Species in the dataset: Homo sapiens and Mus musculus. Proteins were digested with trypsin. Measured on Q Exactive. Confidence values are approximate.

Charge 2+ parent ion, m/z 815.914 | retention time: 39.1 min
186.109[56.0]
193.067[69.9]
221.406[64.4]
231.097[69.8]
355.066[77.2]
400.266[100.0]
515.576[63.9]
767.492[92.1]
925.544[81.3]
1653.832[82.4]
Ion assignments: y3 +PKR (400.266); y7 (767.492); y9 +SA (925.544)
Peptide: [Acetyl]-MTENSTSAPAAKPKR, possible
Observed mass: 1629.813 Da